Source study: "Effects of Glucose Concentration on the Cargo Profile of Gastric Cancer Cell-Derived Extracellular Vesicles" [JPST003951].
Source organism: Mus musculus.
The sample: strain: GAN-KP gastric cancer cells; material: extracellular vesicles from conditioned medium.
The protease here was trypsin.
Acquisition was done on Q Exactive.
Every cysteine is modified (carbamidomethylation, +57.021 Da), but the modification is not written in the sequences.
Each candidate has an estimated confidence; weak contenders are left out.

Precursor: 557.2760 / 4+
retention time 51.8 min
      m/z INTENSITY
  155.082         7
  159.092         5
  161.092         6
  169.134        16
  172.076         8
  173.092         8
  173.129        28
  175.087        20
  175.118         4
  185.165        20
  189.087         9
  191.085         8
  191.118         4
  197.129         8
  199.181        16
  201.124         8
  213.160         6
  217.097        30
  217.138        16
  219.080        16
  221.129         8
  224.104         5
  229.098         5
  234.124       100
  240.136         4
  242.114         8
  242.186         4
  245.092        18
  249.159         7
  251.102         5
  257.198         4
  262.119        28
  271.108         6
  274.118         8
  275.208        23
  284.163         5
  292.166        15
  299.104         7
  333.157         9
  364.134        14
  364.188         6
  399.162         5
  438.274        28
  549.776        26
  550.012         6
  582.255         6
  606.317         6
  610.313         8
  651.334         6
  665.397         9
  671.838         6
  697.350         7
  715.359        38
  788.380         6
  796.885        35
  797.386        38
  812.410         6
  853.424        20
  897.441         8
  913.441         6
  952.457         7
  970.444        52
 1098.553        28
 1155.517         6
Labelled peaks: {"155.082": "internal AT-H2O", "161.092": "internal TS-CO", "173.092": "internal AT", "173.129": "internal SL-CO", "189.087": "internal TS", "191.085": "internal SM-CO", "201.124": "internal SL", "219.080": "internal SM", "234.124": "a(2)", "242.186": "internal IK", "245.092": "b(2)-NH3", "251.102": "internal YS", "257.198": "y(2)-H2O", "262.119": "b(2)", "275.208": "y(2)", "292.166": "internal YK", "333.157": "b(3)", "364.188": "internal SLY", "438.274": "y(3)", "549.776": "y(10)(2+)", "606.317": "y(11)(2+)", "610.313": "y(5)", "671.838": "y(12)(2+)", "697.350": "y(6)", "715.359": "y(13)(2+)", "788.380": "y(14)-NH3(2+)", "796.885": "y(14)(2+)", "797.386": "b(7)", "853.424": "y(15)(2+)", "913.441": "y(8)", "970.444": "y(9)", "1098.553": "y(10)"}
Likeliest peptide: NFATSLYSMIKGDTSGDYKK 99%
Chemical formula: C98H152N24O33S
Mass error: +3.3 ppm
Bond coverage: 14 of 19
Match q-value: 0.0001
Source protein: Annexin A5 (Anxa5, P48036)
Residues: 289-308